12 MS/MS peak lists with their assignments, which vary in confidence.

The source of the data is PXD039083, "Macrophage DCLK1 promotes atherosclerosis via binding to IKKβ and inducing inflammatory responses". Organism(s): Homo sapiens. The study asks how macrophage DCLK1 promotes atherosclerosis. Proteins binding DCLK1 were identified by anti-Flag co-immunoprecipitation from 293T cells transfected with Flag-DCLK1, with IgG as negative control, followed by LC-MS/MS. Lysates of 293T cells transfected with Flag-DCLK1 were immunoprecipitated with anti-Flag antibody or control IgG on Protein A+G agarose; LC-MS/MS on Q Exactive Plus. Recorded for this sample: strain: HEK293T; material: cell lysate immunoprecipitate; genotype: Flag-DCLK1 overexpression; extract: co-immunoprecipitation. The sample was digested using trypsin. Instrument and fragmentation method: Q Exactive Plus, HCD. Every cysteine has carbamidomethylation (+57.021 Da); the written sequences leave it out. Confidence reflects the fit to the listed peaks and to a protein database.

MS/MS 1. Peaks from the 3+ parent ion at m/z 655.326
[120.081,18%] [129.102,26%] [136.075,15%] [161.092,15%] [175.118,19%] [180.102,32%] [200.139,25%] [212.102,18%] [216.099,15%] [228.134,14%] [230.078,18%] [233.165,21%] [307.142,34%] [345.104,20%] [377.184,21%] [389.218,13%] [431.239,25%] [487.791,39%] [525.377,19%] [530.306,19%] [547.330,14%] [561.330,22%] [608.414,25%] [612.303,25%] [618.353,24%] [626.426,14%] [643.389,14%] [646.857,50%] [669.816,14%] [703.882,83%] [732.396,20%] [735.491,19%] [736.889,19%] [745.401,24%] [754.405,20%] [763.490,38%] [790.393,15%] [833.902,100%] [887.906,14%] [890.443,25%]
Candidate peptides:
1. SPISQLDCLNRDNYIR (0.90)
Explained intensity: 21% | Cleavages seen: 6 of 15 | Protein's organism: Homo sapiens | Measured neutral mass: 1962.956 Da
Assignments:
[120.081,18%](unassigned) [129.102,26%](unassigned) [136.075,15%](imm Y) [161.092,15%](unassigned) [175.118,19%](y1) [180.102,32%](unassigned) [200.139,25%](unassigned) [212.102,18%](unassigned) [216.099,15%](unassigned) [228.134,14%](unassigned) [230.078,18%](unassigned) [233.165,21%](unassigned) [307.142,34%](unassigned) [345.104,20%](unassigned) [377.184,21%](unassigned) [389.218,13%](unassigned) [431.239,25%](unassigned) [487.791,39%](unassigned) [525.377,19%](unassigned) [530.306,19%](unassigned) [547.330,14%](unassigned) [561.330,22%](unassigned) [608.414,25%](unassigned) [612.303,25%](y9++) [618.353,24%](unassigned) [626.426,14%](unassigned) [643.389,14%](unassigned) [646.857,50%](unassigned) [669.816,14%](y10++) [703.882,83%](unassigned) [732.396,20%](unassigned) [735.491,19%](unassigned) [736.889,19%](unassigned) [745.401,24%](unassigned) [754.405,20%](unassigned) [763.490,38%](unassigned) [790.393,15%](y12++) [833.902,100%](y13++) [887.906,14%](unassigned) [890.443,25%](y14++)

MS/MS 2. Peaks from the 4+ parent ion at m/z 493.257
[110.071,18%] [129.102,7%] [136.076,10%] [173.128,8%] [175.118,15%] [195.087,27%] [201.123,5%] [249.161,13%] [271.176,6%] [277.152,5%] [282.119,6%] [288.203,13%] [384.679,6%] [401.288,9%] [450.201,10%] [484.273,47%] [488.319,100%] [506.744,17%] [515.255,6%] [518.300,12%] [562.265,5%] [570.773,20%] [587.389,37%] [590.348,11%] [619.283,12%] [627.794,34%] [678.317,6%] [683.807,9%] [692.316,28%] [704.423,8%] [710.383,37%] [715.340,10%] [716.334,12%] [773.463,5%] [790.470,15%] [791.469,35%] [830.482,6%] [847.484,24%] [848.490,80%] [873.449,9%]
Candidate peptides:
1. CRGKEHMIQNEVSILR (0.99)
Explained intensity: 47% | Cleavages seen: 10 of 15 | Protein's organism: Homo sapiens | Measured neutral mass: 1968.999 Da
Assignments:
[110.071,18%](imm H) [129.102,7%](unassigned) [136.076,10%](unassigned) [173.128,8%](internal SI-CO) [175.118,15%](y1) [195.087,27%](unassigned) [201.123,5%](internal SI) [249.161,13%](unassigned) [271.176,6%](y2-NH3) [277.152,5%](unassigned) [282.119,6%](unassigned) [288.203,13%](y2) [384.679,6%](b6++) [401.288,9%](y3) [450.201,10%](b7++) [484.273,47%](unassigned) [488.319,100%](y4) [506.744,17%](b8++) [515.255,6%](unassigned) [518.300,12%](unassigned) [562.265,5%](b9-NH3++) [570.773,20%](b9++) [587.389,37%](y5) [590.348,11%](unassigned) [619.283,12%](b10-NH3++) [627.794,34%](b10++) [678.317,6%](unassigned) [683.807,9%](b11-NH3++) [692.316,28%](b11++) [704.423,8%](unassigned) [710.383,37%](unassigned) [715.340,10%](unassigned) [716.334,12%](unassigned) [773.463,5%](unassigned) [790.470,15%](unassigned) [791.469,35%](unassigned) [830.482,6%](unassigned) [847.484,24%](unassigned) [848.490,80%](unassigned) [873.449,9%](unassigned)

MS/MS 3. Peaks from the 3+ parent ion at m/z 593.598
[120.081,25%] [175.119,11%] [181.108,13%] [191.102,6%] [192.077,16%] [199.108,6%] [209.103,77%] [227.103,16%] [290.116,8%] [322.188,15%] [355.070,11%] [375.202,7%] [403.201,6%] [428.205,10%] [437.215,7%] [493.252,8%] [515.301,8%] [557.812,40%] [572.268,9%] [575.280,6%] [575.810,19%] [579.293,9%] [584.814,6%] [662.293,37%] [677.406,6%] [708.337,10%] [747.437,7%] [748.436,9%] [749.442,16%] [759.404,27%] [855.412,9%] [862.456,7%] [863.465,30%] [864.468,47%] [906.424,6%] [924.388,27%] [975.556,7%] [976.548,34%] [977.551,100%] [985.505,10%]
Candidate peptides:
1. RMTGSEFDFEEM(ox)KR (0.90)
Explained intensity: 20% | Cleavages seen: 5 of 13 | Protein's organism: Homo sapiens | Measured neutral mass: 1777.772 Da
Assignments:
[120.081,25%](imm F) [175.119,11%](y1) [181.108,13%](unassigned) [191.102,6%](unassigned) [192.077,16%](unassigned) [199.108,6%](unassigned) [209.103,77%](unassigned) [227.103,16%](unassigned) [290.116,8%](unassigned) [322.188,15%](unassigned) [355.070,11%](unassigned) [375.202,7%](unassigned) [403.201,6%](unassigned) [428.205,10%](y6++) [437.215,7%](unassigned) [493.252,8%](unassigned) [515.301,8%](unassigned) [557.812,40%](unassigned) [572.268,9%](p-CH4SO+++) [575.280,6%](unassigned) [575.810,19%](unassigned) [579.293,9%](y4) [584.814,6%](unassigned) [662.293,37%](b6) [677.406,6%](unassigned) [708.337,10%](y5) [747.437,7%](unassigned) [748.436,9%](unassigned) [749.442,16%](unassigned) [759.404,27%](unassigned) [855.412,9%](y6) [862.456,7%](unassigned) [863.465,30%](unassigned) [864.468,47%](unassigned) [906.424,6%](unassigned) [924.388,27%](b8) [975.556,7%](unassigned) [976.548,34%](unassigned) [977.551,100%](unassigned) [985.505,10%](unassigned)

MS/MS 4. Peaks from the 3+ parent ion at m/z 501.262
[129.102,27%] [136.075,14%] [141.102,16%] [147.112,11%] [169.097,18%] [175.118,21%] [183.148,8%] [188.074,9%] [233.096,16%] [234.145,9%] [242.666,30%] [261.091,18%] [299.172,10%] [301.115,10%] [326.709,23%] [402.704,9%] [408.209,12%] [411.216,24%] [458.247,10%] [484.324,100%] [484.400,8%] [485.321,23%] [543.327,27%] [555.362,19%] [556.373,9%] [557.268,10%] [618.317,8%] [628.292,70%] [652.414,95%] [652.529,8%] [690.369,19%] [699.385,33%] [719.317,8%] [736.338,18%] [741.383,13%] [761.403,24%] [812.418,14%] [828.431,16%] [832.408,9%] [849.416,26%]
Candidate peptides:
1. KFLPGM(ox)AIGYSSSK (0.99)
Explained intensity: 29% | Cleavages seen: 8 of 13 | Protein's organism: Homo sapiens | Measured neutral mass: 1500.764 Da
Assignments:
[129.102,27%](y1-H2O) [136.075,14%](imm Y) [141.102,16%](unassigned) [147.112,11%](y1) [169.097,18%](unassigned) [175.118,21%](unassigned) [183.148,8%](unassigned) [188.074,9%](unassigned) [233.096,16%](unassigned) [234.145,9%](y2) [242.666,30%](unassigned) [261.091,18%](unassigned) [299.172,10%](unassigned) [301.115,10%](unassigned) [326.709,23%](unassigned) [402.704,9%](unassigned) [408.209,12%](y4) [411.216,24%](unassigned) [458.247,10%](unassigned) [484.324,100%](unassigned) [484.400,8%](unassigned) [485.321,23%](unassigned) [543.327,27%](b5) [555.362,19%](unassigned) [556.373,9%](unassigned) [557.268,10%](y11++) [618.317,8%](unassigned) [628.292,70%](y6) [652.414,95%](unassigned) [652.529,8%](unassigned) [690.369,19%](b6) [699.385,33%](unassigned) [719.317,8%](unassigned) [736.338,18%](unassigned) [741.383,13%](y7) [761.403,24%](b7) [812.418,14%](y8) [828.431,16%](unassigned) [832.408,9%](unassigned) [849.416,26%](unassigned)

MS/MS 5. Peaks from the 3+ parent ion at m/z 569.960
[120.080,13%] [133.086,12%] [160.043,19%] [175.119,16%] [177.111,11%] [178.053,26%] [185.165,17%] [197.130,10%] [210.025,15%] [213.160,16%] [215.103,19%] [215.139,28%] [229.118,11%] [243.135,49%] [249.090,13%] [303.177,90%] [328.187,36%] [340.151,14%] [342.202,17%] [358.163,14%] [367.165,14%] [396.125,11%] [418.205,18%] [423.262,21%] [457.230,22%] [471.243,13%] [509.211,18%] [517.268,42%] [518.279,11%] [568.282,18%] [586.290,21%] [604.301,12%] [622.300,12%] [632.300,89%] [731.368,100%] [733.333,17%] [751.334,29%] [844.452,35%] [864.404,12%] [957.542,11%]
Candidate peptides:
1. ELITM(ox)M(ox)LLVDVDQR (0.99)
Explained intensity: 71% | Cleavages seen: 10 of 13 | Protein's organism: Homo sapiens | Measured neutral mass: 1706.858 Da
Assignments:
[120.080,13%](unassigned) [133.086,12%](unassigned) [160.043,19%](unassigned) [175.119,16%](y1) [177.111,11%](unassigned) [178.053,26%](unassigned) [185.165,17%](internal LV-CO) [197.130,10%](unassigned) [210.025,15%](unassigned) [213.160,16%](internal LV) [215.103,19%](internal VD) [215.139,28%](a2) [229.118,11%](unassigned) [243.135,49%](b2) [249.090,13%](internal TM(ox)) [303.177,90%](y2) [328.187,36%](internal LVD) [340.151,14%](unassigned) [342.202,17%](unassigned) [358.163,14%](unassigned) [367.165,14%](unassigned) [396.125,11%](internal TM(ox)M(ox)) [418.205,18%](y3) [423.262,21%](unassigned) [457.230,22%](unassigned) [471.243,13%](unassigned) [509.211,18%](internal ITM(ox)M(ox)) [517.268,42%](y4) [518.279,11%](unassigned) [568.282,18%](unassigned) [586.290,21%](b5-H2O) [604.301,12%](b5) [622.300,12%](unassigned) [632.300,89%](y5) [731.368,100%](y6) [733.333,17%](b6-H2O) [751.334,29%](b6) [844.452,35%](y7) [864.404,12%](unassigned) [957.542,11%](y8)

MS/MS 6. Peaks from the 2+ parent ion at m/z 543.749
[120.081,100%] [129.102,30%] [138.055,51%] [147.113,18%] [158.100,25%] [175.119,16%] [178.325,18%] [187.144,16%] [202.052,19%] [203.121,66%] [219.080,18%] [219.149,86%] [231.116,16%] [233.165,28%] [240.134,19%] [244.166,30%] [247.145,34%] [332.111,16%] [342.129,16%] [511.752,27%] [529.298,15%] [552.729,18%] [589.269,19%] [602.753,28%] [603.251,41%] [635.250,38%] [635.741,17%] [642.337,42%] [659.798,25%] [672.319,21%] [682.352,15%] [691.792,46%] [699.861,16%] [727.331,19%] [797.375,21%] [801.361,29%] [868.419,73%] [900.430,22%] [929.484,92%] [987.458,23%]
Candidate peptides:
1. AM(ox)ADFTTWK (0.99)
Explained intensity: 27% | Cleavages seen: 4 of 8 | Protein's organism: Homo sapiens | Measured neutral mass: 1085.483 Da
Assignments:
[120.081,100%](imm F) [129.102,30%](y1-H2O) [138.055,51%](unassigned) [147.113,18%](y1) [158.100,25%](unassigned) [175.119,16%](unassigned) [178.325,18%](unassigned) [187.144,16%](unassigned) [202.052,19%](unassigned) [203.121,66%](unassigned) [219.080,18%](b2) [219.149,86%](unassigned) [231.116,16%](unassigned) [233.165,28%](unassigned) [240.134,19%](unassigned) [244.166,30%](unassigned) [247.145,34%](unassigned) [332.111,16%](unassigned) [342.129,16%](unassigned) [511.752,27%](p-CH4SO++) [529.298,15%](unassigned) [552.729,18%](unassigned) [589.269,19%](unassigned) [602.753,28%](unassigned) [603.251,41%](unassigned) [635.250,38%](b6-H2O) [635.741,17%](unassigned) [642.337,42%](unassigned) [659.798,25%](unassigned) [672.319,21%](unassigned) [682.352,15%](y5) [691.792,46%](unassigned) [699.861,16%](unassigned) [727.331,19%](unassigned) [797.375,21%](y6) [801.361,29%](unassigned) [868.419,73%](y7) [900.430,22%](unassigned) [929.484,92%](unassigned) [987.458,23%](unassigned)

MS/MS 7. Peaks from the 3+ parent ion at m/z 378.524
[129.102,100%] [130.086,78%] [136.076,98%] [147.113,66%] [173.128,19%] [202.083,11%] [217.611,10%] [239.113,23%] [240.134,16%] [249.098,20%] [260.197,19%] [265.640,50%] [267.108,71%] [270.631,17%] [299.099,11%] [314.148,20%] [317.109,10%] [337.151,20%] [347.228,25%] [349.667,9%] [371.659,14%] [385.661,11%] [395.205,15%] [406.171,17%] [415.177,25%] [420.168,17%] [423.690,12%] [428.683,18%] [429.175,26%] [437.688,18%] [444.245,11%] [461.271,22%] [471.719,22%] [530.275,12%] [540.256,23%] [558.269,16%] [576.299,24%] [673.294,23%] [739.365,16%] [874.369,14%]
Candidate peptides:
1. KEDWNNVTK (0.90)
Explained intensity: 36% | Cleavages seen: 3 of 8 | Protein's organism: Homo sapiens | Measured neutral mass: 1132.550 Da
Assignments:
[129.102,100%](y1-H2O) [130.086,78%](y1-NH3) [136.076,98%](unassigned) [147.113,66%](y1) [173.128,19%](unassigned) [202.083,11%](unassigned) [217.611,10%](unassigned) [239.113,23%](unassigned) [240.134,16%](b2-H2O) [249.098,20%](unassigned) [260.197,19%](unassigned) [265.640,50%](unassigned) [267.108,71%](unassigned) [270.631,17%](unassigned) [299.099,11%](unassigned) [314.148,20%](unassigned) [317.109,10%](unassigned) [337.151,20%](b5++) [347.228,25%](y3) [349.667,9%](unassigned) [371.659,14%](unassigned) [385.661,11%](b6-NH3++) [395.205,15%](unassigned) [406.171,17%](unassigned) [415.177,25%](unassigned) [420.168,17%](unassigned) [423.690,12%](unassigned) [428.683,18%](unassigned) [429.175,26%](unassigned) [437.688,18%](unassigned) [444.245,11%](y4-NH3) [461.271,22%](y4) [471.719,22%](unassigned) [530.275,12%](unassigned) [540.256,23%](unassigned) [558.269,16%](unassigned) [576.299,24%](unassigned) [673.294,23%](b5) [739.365,16%](unassigned) [874.369,14%](unassigned)

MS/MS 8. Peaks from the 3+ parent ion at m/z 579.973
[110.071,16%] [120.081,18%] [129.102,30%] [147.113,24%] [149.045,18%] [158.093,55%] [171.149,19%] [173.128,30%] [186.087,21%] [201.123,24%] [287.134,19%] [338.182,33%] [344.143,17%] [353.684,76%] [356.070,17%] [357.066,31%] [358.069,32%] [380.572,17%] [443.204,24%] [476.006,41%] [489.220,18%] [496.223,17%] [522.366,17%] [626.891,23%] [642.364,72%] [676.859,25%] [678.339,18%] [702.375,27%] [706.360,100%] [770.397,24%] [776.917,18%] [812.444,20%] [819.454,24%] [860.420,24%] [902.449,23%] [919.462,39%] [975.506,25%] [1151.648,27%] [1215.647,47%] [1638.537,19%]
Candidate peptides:
1. NATVHPGLELPLMM(ox)AK (0.55)
2. NATVHPGLELPLM(ox)MAK (0.40)
The site of the modification is ambiguous.
Protein's organism: Homo sapiens | Measured neutral mass: 1736.897 Da
Assignments under the best match:
[110.071,16%](imm H) [120.081,18%](unassigned) [129.102,30%](y1-H2O) [147.113,24%](y1) [149.045,18%](unassigned) [158.093,55%](a2) [171.149,19%](unassigned) [173.128,30%](unassigned) [186.087,21%](b2) [201.123,24%](y2-NH3) [287.134,19%](b3) [338.182,33%](internal TVH) [344.143,17%](unassigned) [353.684,76%](y6++) [356.070,17%](unassigned) [357.066,31%](unassigned) [358.069,32%](unassigned) [380.572,17%](unassigned) [443.204,24%](unassigned) [476.006,41%](unassigned) [489.220,18%](internal PLMM(ox)) [496.223,17%](y4) [522.366,17%](unassigned) [626.891,23%](unassigned) [642.364,72%](y6-CH4SO) [676.859,25%](y12++) [678.339,18%](unassigned) [702.375,27%](unassigned) [706.360,100%](y6) [770.397,24%](unassigned) [776.917,18%](y14++) [812.444,20%](y15++) [819.454,24%](y7) [860.420,24%](unassigned) [902.449,23%](b9-NH3) [919.462,39%](b9) [975.506,25%](unassigned) [1151.648,27%](y11-CH4SO) [1215.647,47%](y11) [1638.537,19%](unassigned)

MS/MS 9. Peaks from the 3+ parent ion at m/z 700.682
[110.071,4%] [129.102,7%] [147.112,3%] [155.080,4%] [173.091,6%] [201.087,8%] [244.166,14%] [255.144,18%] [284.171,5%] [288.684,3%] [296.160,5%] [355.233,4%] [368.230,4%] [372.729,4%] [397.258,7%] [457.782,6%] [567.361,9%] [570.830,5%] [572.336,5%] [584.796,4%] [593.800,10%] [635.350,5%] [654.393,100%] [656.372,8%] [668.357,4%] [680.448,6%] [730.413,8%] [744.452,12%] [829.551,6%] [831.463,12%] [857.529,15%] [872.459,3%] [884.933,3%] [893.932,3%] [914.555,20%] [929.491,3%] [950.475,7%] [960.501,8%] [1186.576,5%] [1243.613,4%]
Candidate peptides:
1. EALEGKEGSM(ox)ENEIAVLHK (0.90)
Explained intensity: 20% | Cleavages seen: 7 of 18 | Protein's organism: Homo sapiens | Measured neutral mass: 2099.024 Da
Assignments:
[110.071,4%](imm H) [129.102,7%](y1-H2O) [147.112,3%](y1) [155.080,4%](unassigned) [173.091,6%](a2) [201.087,8%](b2) [244.166,14%](unassigned) [255.144,18%](unassigned) [284.171,5%](y2) [288.684,3%](unassigned) [296.160,5%](b3-H2O) [355.233,4%](unassigned) [368.230,4%](unassigned) [372.729,4%](unassigned) [397.258,7%](y3) [457.782,6%](unassigned) [567.361,9%](y5) [570.830,5%](unassigned) [572.336,5%](unassigned) [584.796,4%](unassigned) [593.800,10%](unassigned) [635.350,5%](unassigned) [654.393,100%](unassigned) [656.372,8%](unassigned) [668.357,4%](unassigned) [680.448,6%](y6) [730.413,8%](unassigned) [744.452,12%](unassigned) [829.551,6%](unassigned) [831.463,12%](unassigned) [857.529,15%](unassigned) [872.459,3%](unassigned) [884.933,3%](y16-H2O++) [893.932,3%](y16++) [914.555,20%](unassigned) [929.491,3%](unassigned) [950.475,7%](y17++) [960.501,8%](unassigned) [1186.576,5%](unassigned) [1243.613,4%](unassigned)

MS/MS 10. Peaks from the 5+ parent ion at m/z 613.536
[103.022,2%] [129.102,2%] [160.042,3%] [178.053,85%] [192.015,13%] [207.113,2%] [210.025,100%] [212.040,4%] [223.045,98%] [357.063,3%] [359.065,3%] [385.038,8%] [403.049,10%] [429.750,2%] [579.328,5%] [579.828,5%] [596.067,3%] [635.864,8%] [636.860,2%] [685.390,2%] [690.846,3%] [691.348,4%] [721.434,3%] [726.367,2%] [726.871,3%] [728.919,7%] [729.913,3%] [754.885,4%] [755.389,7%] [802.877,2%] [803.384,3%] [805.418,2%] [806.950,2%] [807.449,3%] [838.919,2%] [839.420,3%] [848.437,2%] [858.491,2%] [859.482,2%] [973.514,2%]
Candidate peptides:
1. KHFNTGPKPNSTAAGVSVIALDHGFTIKR (0.90)
Explained intensity: 17% | Cleavages seen: 10 of 28 | Measured neutral mass: 3062.644 Da
Assignments:
[103.022,2%](unassigned) [129.102,2%](unassigned) [160.042,3%](unassigned) [178.053,85%](unassigned) [192.015,13%](unassigned) [207.113,2%](unassigned) [210.025,100%](unassigned) [212.040,4%](unassigned) [223.045,98%](unassigned) [357.063,3%](unassigned) [359.065,3%](unassigned) [385.038,8%](unassigned) [403.049,10%](unassigned) [429.750,2%](y7++) [579.328,5%](y10++) [579.828,5%](y10++ iso1) [596.067,3%](unassigned) [635.864,8%](y11++) [636.860,2%](unassigned) [685.390,2%](y12++) [690.846,3%](b13++) [691.348,4%](b13++ iso1) [721.434,3%](y6) [726.367,2%](b14++) [726.871,3%](b14++ iso1) [728.919,7%](y13++) [729.913,3%](unassigned) [754.885,4%](b15++) [755.389,7%](b15++ iso1) [802.877,2%](unassigned) [803.384,3%](unassigned) [805.418,2%](unassigned) [806.950,2%](y15++) [807.449,3%](y15++ iso1) [838.919,2%](b17-H2O++) [839.420,3%](b17-NH3++) [848.437,2%](unassigned) [858.491,2%](y7) [859.482,2%](unassigned) [973.514,2%](y8)

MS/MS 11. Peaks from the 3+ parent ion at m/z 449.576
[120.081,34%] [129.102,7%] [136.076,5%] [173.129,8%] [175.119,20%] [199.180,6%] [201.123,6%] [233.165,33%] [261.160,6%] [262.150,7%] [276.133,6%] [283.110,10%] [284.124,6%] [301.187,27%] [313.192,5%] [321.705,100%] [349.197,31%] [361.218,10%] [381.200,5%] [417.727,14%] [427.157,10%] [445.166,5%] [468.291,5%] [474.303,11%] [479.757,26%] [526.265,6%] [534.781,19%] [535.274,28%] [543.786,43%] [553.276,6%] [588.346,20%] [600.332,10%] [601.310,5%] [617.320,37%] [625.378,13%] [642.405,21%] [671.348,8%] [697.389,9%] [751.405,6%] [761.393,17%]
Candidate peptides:
1. LFQSNDPTLRR (0.99)
Explained intensity: 61% | Cleavages seen: 5 of 10 | Protein's organism: Homo sapiens | Measured neutral mass: 1345.706 Da
Assignments:
[120.081,34%](imm F) [129.102,7%](unassigned) [136.076,5%](unassigned) [173.129,8%](unassigned) [175.119,20%](y1) [199.180,6%](unassigned) [201.123,6%](unassigned) [233.165,33%](a2) [261.160,6%](b2) [262.150,7%](unassigned) [276.133,6%](internal FQ) [283.110,10%](unassigned) [284.124,6%](unassigned) [301.187,27%](unassigned) [313.192,5%](y5-NH3++) [321.705,100%](y5++) [349.197,31%](unassigned) [361.218,10%](unassigned) [381.200,5%](unassigned) [417.727,14%](unassigned) [427.157,10%](unassigned) [445.166,5%](internal QSND) [468.291,5%](internal PTLR) [474.303,11%](unassigned) [479.757,26%](y8++) [526.265,6%](unassigned) [534.781,19%](y9-H2O++) [535.274,28%](y9-NH3++) [543.786,43%](y9++) [553.276,6%](unassigned) [588.346,20%](unassigned) [600.332,10%](unassigned) [601.310,5%](unassigned) [617.320,37%](y10++) [625.378,13%](y5-NH3) [642.405,21%](y5) [671.348,8%](unassigned) [697.389,9%](unassigned) [751.405,6%](unassigned) [761.393,17%](unassigned)

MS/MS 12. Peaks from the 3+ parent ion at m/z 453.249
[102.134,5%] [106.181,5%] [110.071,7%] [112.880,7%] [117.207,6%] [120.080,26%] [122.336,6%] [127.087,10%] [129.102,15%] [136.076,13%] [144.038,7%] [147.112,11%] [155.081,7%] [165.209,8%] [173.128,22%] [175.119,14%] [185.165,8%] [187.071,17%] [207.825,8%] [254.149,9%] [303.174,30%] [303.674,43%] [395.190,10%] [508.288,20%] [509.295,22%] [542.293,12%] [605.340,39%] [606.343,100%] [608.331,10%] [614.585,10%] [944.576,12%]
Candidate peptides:
1. SPPAPRFPLM(ox)TK (0.90)
Explained intensity: 54% | Cleavages seen: 4 of 11 | Protein's organism: Homo sapiens | Measured neutral mass: 1356.725 Da
Assignments:
[102.134,5%](unassigned) [106.181,5%](unassigned) [110.071,7%](unassigned) [112.880,7%](unassigned) [117.207,6%](unassigned) [120.080,26%](imm F) [122.336,6%](unassigned) [127.087,10%](unassigned) [129.102,15%](unassigned) [136.076,13%](unassigned) [144.038,7%](unassigned) [147.112,11%](y1) [155.081,7%](unassigned) [165.209,8%](unassigned) [173.128,22%](unassigned) [175.119,14%](unassigned) [185.165,8%](unassigned) [187.071,17%](unassigned) [207.825,8%](unassigned) [254.149,9%](a3) [303.174,30%](y5++) [303.674,43%](b6++) [395.190,10%](unassigned) [508.288,20%](y4) [509.295,22%](unassigned) [542.293,12%](unassigned) [605.340,39%](y5) [606.343,100%](b6) [608.331,10%](unassigned) [614.585,10%](unassigned) [944.576,12%](unassigned)